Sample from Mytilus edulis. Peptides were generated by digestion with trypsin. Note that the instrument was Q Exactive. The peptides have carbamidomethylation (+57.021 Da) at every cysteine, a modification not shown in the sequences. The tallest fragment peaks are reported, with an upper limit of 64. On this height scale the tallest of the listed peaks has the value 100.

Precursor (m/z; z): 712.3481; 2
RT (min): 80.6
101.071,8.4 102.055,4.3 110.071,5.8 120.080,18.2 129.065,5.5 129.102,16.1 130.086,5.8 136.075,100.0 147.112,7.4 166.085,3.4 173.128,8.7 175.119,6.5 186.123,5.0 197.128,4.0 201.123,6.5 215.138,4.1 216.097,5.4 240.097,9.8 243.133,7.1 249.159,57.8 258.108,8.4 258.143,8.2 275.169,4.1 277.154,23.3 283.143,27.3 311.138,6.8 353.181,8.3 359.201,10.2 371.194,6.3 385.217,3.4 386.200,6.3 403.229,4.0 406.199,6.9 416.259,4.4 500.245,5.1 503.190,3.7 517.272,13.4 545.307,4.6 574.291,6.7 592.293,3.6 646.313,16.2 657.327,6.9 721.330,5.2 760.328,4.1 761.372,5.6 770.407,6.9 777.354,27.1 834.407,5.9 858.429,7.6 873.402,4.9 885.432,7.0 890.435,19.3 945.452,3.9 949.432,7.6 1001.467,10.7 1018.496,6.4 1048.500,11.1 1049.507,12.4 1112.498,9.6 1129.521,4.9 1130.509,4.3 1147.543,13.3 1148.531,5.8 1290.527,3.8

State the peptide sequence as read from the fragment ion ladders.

The uncharged mass of the precursor at m/z 712.3481 (2+) is 1422.682 Da.

Reading the y ions from the C-terminus, with water plus a proton (19.018) as the start:
y1 147.112: +128.094 = K
y2 275.169: +128.057 = Q
y3 403.229: +128.060 = Q
y4 517.272: +114.043 = N
y5 646.313: +129.041 = E
y6 777.354: +131.041 = M
y7 890.435: +113.081 = L/I
y8 1018.496: +128.061 = Q
y9 1147.543: +129.047 = E
Remaining mass between the last y ion and MH+: 276.15 = a gap that could be L/I + Y

b series read N-terminus first; origin at a proton (1.007):
b2 277.154: +276.147 = a gap that could be L/I + Y
b3 406.199: +129.045 = E

Reading, N- to C-terminus: {276.147}EQLMENQQK (unresolved stretches are given as masses). Leu and Ile weigh the same, so both are written L.

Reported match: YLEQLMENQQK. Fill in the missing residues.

The gap of 276.147 is YL, calculated 276.147.
Total: 1422.681 Da calculated, 1422.682 Da from the precursor.

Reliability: 0.99
Assignments:
y1+: 147.11
y2+: 275.17
y3+: 403.23
y4+: 517.27
y5+: 646.31
y6+: 777.35
y7+: 890.44
y8+: 1018.50
y9+: 1147.54
b2+: 277.15
b3+: 406.20
y1-H2O+: 129.10
y1-NH3+: 130.09
y2-NH3+: 258.14
y3-H2O+: 385.22
y3-NH3+: 386.20
y4-NH3+: 500.25
y6-NH3+: 760.33
y7-NH3+: 873.40
y8-NH3+: 1001.47
y9-H2O+: 1129.52
y9-NH3+: 1130.51
a2+: 249.16
internal-LE-CO: 215.14
internal-EQ-H2O: 240.10
internal-LE: 243.13
internal-EQ: 258.11
internal-LEQ-H2O: 353.18
internal-LEQ: 371.19
internal-MENQ: 503.19
imm(Q): 101.07
imm(E): 102.06
imm(Y): 136.08